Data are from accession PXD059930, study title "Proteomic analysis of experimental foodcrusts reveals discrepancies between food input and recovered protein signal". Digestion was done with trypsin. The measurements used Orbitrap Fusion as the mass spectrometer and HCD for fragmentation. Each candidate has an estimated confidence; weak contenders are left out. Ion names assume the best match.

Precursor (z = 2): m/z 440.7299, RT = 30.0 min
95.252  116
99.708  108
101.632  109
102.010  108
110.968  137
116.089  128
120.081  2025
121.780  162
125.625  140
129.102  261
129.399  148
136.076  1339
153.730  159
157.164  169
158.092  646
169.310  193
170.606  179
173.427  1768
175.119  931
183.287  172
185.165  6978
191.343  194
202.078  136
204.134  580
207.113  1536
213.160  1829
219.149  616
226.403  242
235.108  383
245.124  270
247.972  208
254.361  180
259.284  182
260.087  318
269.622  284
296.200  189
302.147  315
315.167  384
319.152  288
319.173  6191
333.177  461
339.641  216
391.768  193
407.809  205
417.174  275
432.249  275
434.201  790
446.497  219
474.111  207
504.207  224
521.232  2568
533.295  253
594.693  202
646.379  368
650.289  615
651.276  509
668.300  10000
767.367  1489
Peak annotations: 175.119 y_1; 319.173 y_3; 434.201 y_4; 521.232 y_5; 668.300 y_6; 767.367 y_7; 213.160 b_2; 158.092 y_1-NH3; 245.124 y_2-NH3; 302.147 y_3-NH3; 417.174 y_4-NH3; 504.207 y_5-NH3; 650.289 y_6-H2O; 651.276 y_6-NH3; 185.165 a_2; 207.113 internal-FS-CO; 235.108 internal-FS; 260.087 internal-SDG; 120.081 imm F
Interpretation: IVFSDGSR
Chance of being right: 0.99
Alternative assignments: nothing close
Mods: none
Molecular formula: C38H61N11O13
Monoisotopic mass: 879.4450 Da
Bond coverage: 6 of 7
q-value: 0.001